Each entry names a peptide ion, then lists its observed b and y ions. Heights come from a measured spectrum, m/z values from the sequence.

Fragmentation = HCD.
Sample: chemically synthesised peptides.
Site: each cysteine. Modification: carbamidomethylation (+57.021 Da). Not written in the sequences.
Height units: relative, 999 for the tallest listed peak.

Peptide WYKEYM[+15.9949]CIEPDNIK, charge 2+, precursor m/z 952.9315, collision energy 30
{586.320, 999} y5
{778.360, 641} y12++
{607.287, 360} b4
{374.240, 242} y3
{1298.576, 234} y10
{1319.543, 229} b9
{715.362, 222} y6
{1427.618, 202} y11
{859.892, 185} y13++
{988.477, 181} y8
{350.150, 179} b2
{147.113, 163} y1
{1135.512, 159} y9
{770.351, 159} b5
{1190.501, 114} b8
{260.197, 106} y2
{828.446, 99} y7
{1555.713, 90} y12
{917.386, 83} b6
{478.245, 60} b3
{489.267, 58} y4
{1531.623, 29} b11
{879.879, 24} b13++

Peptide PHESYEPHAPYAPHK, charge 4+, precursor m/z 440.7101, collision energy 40
{235.119, 999} b2
{381.224, 277} y3
{364.162, 263} b3
{147.113, 222} y1
{284.172, 197} y2
{489.209, 114} b8++
{191.116, 112} y3++
{743.299, 106} b6
{712.378, 93} y6
{524.728, 78} b9++
{615.325, 67} y5
{783.415, 62} y7
{451.194, 41} b4

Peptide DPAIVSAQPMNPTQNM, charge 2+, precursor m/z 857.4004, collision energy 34
{284.124, 999} b3
{397.208, 660} b4
{496.277, 392} b5
{590.260, 336} y5
{150.058, 263} y1
{213.087, 244} b2
{264.101, 203} y2
{782.404, 192} b8
{583.309, 130} b6
{932.396, 130} y8
{392.160, 113} y3
{493.208, 107} y4
{654.346, 103} b7
{704.303, 64} y6

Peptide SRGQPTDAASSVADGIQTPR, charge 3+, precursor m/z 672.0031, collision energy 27
{857.448, 999} y8
{786.410, 557} y7
{442.715, 440} b9++
{501.278, 289} y4
{884.422, 209} b9
{373.219, 198} y3
{813.385, 180} b8
{272.172, 177} y2
{579.281, 170} b12++
{429.220, 164} b4
{429.227, 164} y8++
{407.196, 155} b8++
{971.454, 135} b10
{614.799, 118} b13++
{486.231, 107} b10++
{1157.555, 101} b12
{956.516, 101} y9
{529.747, 95} b11++
{614.362, 92} y5
{1043.548, 85} y10
{742.348, 65} b7
{821.395, 54} b17++
{478.762, 47} y9++

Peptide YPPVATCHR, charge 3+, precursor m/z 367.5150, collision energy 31
{644.293, 999} y5
{743.362, 403} y6
{573.256, 242} y4
{420.711, 221} y7++
{175.119, 195} y1
{840.414, 141} y7
{472.209, 120} y3
{312.178, 92} y2
{322.650, 69} y5++
{469.237, 58} y8++
{261.123, 54} b2
{372.185, 43} y6++
{287.132, 28} y4++
{236.608, 22} y3++
{457.245, 8} b4
{156.593, 6} y2++

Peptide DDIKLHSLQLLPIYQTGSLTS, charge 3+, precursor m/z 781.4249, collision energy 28
{638.867, 999} b11++
{582.325, 977} b10++
{207.098, 920} y2
{743.935, 677} b13++
{889.496, 635} b15++
{1276.726, 461} b11
{825.467, 383} b14++
{525.783, 307} b9++
{1066.542, 258} y10
{687.393, 230} b12++
{1068.589, 221} b19++
{968.531, 195} b17++
{1012.047, 193} b18++
{344.145, 184} b3
{106.050, 170} y1
{565.283, 151} y6
{922.499, 147} b8

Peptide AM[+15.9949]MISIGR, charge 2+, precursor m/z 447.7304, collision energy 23
{676.381, 999} y6
{219.080, 491} b2
{432.257, 428} y4
{545.341, 334} y5
{350.120, 197} b3
{412.212, 195} y7++
{463.204, 69} b4
{232.140, 58} y2
{345.224, 47} y3
{175.119, 18} y1
{550.236, 13} b5
{338.694, 11} y6++
{823.416, 9} y7
{663.320, 4} b6

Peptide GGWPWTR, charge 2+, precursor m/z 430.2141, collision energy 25
{559.299, 999} y4
{280.153, 456} y4++
{301.130, 109} b3
{462.246, 78} y3
{373.193, 72} y5++
{276.167, 29} y2
{175.119, 20} y1
{745.378, 17} y5
{115.050, 12} b2
{398.182, 9} b4
{401.703, 2} y6++